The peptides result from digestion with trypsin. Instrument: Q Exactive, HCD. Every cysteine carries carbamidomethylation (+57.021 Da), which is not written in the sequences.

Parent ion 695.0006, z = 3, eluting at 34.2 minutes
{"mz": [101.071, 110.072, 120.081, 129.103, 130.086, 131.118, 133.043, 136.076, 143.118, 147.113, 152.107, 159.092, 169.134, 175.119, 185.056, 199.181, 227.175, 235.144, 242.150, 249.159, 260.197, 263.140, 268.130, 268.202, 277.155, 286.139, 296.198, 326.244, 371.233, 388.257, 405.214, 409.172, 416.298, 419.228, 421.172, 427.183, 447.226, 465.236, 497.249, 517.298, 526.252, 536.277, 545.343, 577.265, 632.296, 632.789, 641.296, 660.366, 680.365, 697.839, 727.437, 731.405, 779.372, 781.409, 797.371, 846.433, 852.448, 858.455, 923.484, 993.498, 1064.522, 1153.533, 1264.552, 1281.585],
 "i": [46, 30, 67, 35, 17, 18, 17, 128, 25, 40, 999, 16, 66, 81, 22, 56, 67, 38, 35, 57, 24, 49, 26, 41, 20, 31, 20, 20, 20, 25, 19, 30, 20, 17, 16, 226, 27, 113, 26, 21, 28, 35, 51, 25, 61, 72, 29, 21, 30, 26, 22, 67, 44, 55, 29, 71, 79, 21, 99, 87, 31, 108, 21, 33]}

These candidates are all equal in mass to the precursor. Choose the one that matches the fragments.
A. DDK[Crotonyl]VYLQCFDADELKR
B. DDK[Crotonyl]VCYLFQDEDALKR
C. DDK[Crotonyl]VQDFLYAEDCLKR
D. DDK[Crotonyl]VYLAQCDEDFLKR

Option: A; peptide: DDK[Crotonyl]VYLQCFDADELKR.

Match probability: 99%
Peaks accounted for: 427.183 [b3]; 136.076 [imm. Y]; 1153.533 [y9]; 993.498 [y8]; 175.119 [y1]; 632.789 [y10-NH3++]; 846.433 [y7]; 731.405 [y6]; 120.081 [imm. F]; 632.296 [y10-H2O++]; 545.343 [y4]; 101.071 [imm. Q]; 779.372 [y12++]; 1281.585 [y10]; 409.172 [b3-H2O]; 641.296 [y10++]; 526.252 [b4]; 497.249 [y8++]; 697.839 [y11++]; 577.265 [y9++]; 1264.552 [y10-NH3]; 660.366 [y5]; 416.298 [y3]; 405.214 [internal YLQ]; 133.043 [imm. C(cam)]